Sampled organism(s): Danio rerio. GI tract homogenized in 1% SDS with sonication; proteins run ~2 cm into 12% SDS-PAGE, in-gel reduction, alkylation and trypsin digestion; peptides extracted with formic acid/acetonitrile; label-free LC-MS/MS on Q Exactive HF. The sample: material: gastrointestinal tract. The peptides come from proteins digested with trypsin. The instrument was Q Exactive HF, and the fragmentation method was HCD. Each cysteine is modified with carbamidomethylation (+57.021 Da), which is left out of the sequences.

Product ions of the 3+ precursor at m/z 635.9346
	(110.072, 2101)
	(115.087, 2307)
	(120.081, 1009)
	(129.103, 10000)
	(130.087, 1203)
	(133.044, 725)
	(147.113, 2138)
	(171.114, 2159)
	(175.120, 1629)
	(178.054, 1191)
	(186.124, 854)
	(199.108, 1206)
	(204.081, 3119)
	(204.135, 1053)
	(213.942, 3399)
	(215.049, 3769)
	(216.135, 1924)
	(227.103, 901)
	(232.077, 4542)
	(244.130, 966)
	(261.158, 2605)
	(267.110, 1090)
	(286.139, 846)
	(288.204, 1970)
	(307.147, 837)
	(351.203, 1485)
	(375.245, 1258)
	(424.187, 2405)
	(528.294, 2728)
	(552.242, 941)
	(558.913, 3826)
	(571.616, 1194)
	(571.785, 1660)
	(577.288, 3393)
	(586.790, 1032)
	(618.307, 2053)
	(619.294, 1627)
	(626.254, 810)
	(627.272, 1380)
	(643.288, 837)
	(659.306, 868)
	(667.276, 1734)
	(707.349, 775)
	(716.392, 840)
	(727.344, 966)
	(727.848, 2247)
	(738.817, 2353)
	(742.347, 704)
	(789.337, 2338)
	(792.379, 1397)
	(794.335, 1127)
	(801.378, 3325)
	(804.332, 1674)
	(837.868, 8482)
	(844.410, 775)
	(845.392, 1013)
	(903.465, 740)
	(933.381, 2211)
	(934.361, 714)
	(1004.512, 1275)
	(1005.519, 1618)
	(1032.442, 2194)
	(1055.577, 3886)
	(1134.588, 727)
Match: ACPTCGNLVEHDTSGCK 99%
Calculated mass: 1904.7815 Da
Protein: Si:ch211-212k18.15 (si:ch211-212k18.15, A0A8M9Q8F1)
Taxon: Danio rerio
Ion assignments: y1 at 147.113; y2 at 307.147; y5 at 552.242; y6 at 667.276; y7 at 804.332; y8 at 933.381; y9 at 1032.442; y13++ at 738.817; y14++ at 789.337; y15++ at 837.868; y15+++ at 558.913; b2 at 232.077; y1-H2O at 129.103; y1-NH3 at 130.087; a2 at 204.081; int. PTCGNL at 643.288; imm. H at 110.072; imm. C(cam) at 133.044